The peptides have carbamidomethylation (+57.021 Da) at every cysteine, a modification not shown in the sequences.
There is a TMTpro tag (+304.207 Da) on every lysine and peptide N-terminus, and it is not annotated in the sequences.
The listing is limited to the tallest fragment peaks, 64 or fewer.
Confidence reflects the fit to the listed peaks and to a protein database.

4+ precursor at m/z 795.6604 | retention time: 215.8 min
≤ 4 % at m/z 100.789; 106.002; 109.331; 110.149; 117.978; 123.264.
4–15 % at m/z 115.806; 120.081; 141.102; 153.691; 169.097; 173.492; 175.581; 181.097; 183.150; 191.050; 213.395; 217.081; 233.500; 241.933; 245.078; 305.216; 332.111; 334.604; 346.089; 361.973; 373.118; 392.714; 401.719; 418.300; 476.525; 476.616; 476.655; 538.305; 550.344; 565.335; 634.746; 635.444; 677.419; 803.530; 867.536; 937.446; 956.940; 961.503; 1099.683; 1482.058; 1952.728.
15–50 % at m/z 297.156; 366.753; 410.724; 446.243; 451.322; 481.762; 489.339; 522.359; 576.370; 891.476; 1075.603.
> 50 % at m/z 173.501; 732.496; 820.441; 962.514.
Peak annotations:
| m/z | ion |
|---|---|
| 451.322 | y1 +K |
| 522.359 | y2 +A |
| 635.444 | y3 +L |
| 732.496 | y4 +P |
| 366.753 | y4 2+ |
| 803.530 | y5 +A |
| 1099.683 | y8 +PAQ |
| 550.344 | y8 2+ |
| 418.300 | b1 +L |
| 489.339 | b2 +A |
| 576.370 | b3 +S |
| 820.441 | b5 +ED |
| 891.476 | b6 +A |
| 962.514 | b7 +A |
| 1075.603 | b8 +L |
| 141.102 | int(PA-CO) |
| 169.097 | int(PA) |
| 217.081 | int(SE) |
| 245.078 | int(ED) |
| 297.156 | int(PAQ) |
| 332.111 | int(SED) |
| 346.089 | int(DDD) |
| 305.216 | cleaved tag |
Interpretation: LASEDAALVDDDEESDTPAQAPLAK
Reliability: 99%
Lower-ranked matches: -
Precursor mass error: +3.5 ppm
Intensity explained: 58%
Bonds covered: 13 of 24
Protein: Coiled-coil and C2 domain-containing protein 1B (Cc2d1b, Q8BRN9)
Location: 470-494
Species: Mus musculus
Precursor neutral mass: 3178.612 Da

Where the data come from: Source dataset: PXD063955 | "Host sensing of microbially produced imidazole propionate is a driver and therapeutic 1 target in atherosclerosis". Material from Mus musculus was analysed. The enzyme used for digestion was trypsin. Note that the data were acquired on Orbitrap Fusion with HCD fragmentation.